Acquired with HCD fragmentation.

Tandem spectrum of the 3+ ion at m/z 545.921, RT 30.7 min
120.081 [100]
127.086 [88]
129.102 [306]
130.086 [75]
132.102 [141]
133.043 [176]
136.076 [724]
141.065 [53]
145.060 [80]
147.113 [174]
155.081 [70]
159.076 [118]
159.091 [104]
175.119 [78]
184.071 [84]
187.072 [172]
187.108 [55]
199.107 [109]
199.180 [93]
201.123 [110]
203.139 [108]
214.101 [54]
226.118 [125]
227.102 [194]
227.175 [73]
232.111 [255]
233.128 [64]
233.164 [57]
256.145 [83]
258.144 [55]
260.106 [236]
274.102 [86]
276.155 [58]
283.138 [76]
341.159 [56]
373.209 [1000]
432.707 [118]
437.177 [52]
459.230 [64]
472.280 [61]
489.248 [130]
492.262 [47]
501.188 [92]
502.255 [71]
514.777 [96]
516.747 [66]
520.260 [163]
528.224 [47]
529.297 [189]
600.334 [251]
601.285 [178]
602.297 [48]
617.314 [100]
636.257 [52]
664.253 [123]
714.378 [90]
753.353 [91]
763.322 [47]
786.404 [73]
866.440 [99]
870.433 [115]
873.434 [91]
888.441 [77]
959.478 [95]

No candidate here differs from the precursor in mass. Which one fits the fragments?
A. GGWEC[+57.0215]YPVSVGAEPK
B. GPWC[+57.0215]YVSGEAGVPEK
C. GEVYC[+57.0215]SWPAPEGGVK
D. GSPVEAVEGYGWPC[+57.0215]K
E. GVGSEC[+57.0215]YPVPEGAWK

It is B, GPWC[+57.0215]YVSGEAGVPEK.

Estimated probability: 99%
Peak annotations:
ion	m/z
y1+	147.113
y2+	276.155
y3+	373.209
y3++	187.108
y4+	472.280
y5+	529.297
y6+	600.334
y8+	786.404
y9+	873.434
b2+	155.081
b3+	341.159
b4+	501.188
b5+	664.253
b6+	763.322
y1-H2O+	129.102
y1-NH3+	130.086
y2-H2O+	258.144
y5-H2O++	256.145
a2+	127.086
a5+	636.257
SG internal	145.060
GE-CO internal	159.076
GE internal	187.072
PE-CO internal	199.107
PE internal	227.102
SGE internal	274.102
immonium C(cam)	133.043
immonium Y	136.076
immonium W	159.091